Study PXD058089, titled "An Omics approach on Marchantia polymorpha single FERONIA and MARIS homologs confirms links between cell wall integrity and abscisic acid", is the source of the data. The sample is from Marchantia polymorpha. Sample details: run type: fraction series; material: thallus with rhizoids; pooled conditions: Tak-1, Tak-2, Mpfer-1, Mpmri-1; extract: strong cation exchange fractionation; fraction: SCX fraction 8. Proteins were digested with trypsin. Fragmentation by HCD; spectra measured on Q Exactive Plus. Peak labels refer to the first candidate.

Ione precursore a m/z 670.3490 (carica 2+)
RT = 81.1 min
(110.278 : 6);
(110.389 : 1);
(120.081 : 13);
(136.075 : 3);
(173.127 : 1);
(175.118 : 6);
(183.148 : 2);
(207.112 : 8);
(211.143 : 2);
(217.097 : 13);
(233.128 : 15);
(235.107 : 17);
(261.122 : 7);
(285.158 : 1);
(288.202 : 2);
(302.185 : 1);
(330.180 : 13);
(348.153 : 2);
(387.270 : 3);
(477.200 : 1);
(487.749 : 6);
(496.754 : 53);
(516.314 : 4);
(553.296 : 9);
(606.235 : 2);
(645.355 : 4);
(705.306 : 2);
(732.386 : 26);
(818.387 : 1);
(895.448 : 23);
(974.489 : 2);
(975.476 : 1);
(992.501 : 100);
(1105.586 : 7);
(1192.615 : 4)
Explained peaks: 175.118 (y1 +R); 288.202 (y2 +I); 387.270 (y3 +V); 516.314 (y4 +E); 645.355 (y5 +E); 732.386 (y6 +S); 895.448 (y7 +Y); 992.501 (y8 +P); 496.754 (y8++); 1105.586 (y9 +L); 553.296 (y9++); 1192.615 (y10 +S); 235.107 (b2 +FS); 974.489 (y8-H2O); 975.476 (y8-NH3); 487.749 (y8-H2O++); 217.097 (b2-H2O); 330.180 (b3-H2O); 207.112 (a2); 183.148 (internal-LP-CO); 211.143 (internal-LP); 233.128 (internal-PY-CO); 261.122 (internal-PY); 348.153 (internal-PYS); 606.235 (internal-PYSEE); 705.306 (internal-PYSEEV); 120.081 (F immonium); 136.075 (Y immonium)
Suggested sequence: FSLPYSEEVIR, probability 0.99
Monoisotopic mass: 1338.6820 Da
Mass error: +1.1 ppm
Explained intensity: 96%
Bond coverage: 10 of 10
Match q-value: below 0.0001
Organism: Marchantia polymorpha
Order not shown by the fragments: none